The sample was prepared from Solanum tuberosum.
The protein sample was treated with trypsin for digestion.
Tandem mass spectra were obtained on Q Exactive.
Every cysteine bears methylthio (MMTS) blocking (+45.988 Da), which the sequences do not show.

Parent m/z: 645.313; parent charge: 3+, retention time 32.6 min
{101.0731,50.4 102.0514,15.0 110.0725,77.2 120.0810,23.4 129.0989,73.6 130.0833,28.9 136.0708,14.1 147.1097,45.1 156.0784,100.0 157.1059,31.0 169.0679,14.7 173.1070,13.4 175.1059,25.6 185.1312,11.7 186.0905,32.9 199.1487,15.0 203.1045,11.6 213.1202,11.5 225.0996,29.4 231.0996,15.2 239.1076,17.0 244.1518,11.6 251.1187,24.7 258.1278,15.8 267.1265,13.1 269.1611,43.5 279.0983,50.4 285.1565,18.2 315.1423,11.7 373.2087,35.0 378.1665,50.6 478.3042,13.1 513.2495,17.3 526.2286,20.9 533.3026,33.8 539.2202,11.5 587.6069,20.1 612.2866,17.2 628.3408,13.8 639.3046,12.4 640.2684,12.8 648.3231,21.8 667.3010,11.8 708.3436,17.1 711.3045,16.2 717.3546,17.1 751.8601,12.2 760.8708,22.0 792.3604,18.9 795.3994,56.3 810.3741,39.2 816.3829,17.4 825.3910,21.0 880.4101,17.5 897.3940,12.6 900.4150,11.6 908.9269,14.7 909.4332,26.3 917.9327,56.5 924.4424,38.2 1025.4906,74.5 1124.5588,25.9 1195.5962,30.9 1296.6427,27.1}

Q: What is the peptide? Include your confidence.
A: VGQESHTAVTEFDRTEK - 99%

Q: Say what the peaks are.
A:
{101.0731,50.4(unassigned) 102.0514,15.0(unassigned) 110.0725,77.2(immonium H) 120.0810,23.4(immonium F) 129.0989,73.6(unassigned) 130.0833,28.9(unassigned) 136.0708,14.1(unassigned) 147.1097,45.1(unassigned) 156.0784,100.0(unassigned) 157.1059,31.0(unassigned) 169.0679,14.7(unassigned) 173.1070,13.4(unassigned) 175.1059,25.6(unassigned) 185.1312,11.7(unassigned) 186.0905,32.9(unassigned) 199.1487,15.0(unassigned) 203.1045,11.6(internal-TE-28) 213.1202,11.5(unassigned) 225.0996,29.4(internal-SH) 231.0996,15.2(internal-TE) 239.1076,17.0(unassigned) 244.1518,11.6(unassigned) 251.1187,24.7(unassigned) 258.1278,15.8(unassigned) 267.1265,13.1(unassigned) 269.1611,43.5(unassigned) 279.0983,50.4(unassigned) 285.1565,18.2(b(3)) 315.1423,11.7(unassigned) 373.2087,35.0(internal-TAVT) 378.1665,50.6(internal-TEF) 478.3042,13.1(unassigned) 513.2495,17.3(y(8)^2+) 526.2286,20.9(unassigned) 533.3026,33.8(y(4)) 539.2202,11.5(unassigned) 587.6069,20.1(unassigned) 612.2866,17.2(y(16)^3+) 628.3408,13.8(unassigned) 639.3046,12.4(precursor-18^3+) 640.2684,12.8(unassigned) 648.3231,21.8(unassigned) 667.3010,11.8(unassigned) 708.3436,17.1(y(12)-18^2+) 711.3045,16.2(unassigned) 717.3546,17.1(y(12)^2+) 751.8601,12.2(y(13)-18^2+) 760.8708,22.0(y(13)^2+) 792.3604,18.9(b(8)-18) 795.3994,56.3(y(6)) 810.3741,39.2(b(8)) 816.3829,17.4(y(14)-18^2+) 825.3910,21.0(y(14)^2+) 880.4101,17.5(y(15)-18^2+) 897.3940,12.6(unassigned) 900.4150,11.6(unassigned) 908.9269,14.7(y(16)-18^2+) 909.4332,26.3(y(16)-18^2+ M+1) 917.9327,56.5(y(16)^2+) 924.4424,38.2(y(7)) 1025.4906,74.5(y(8)) 1124.5588,25.9(y(9)) 1195.5962,30.9(y(10)) 1296.6427,27.1(y(11))}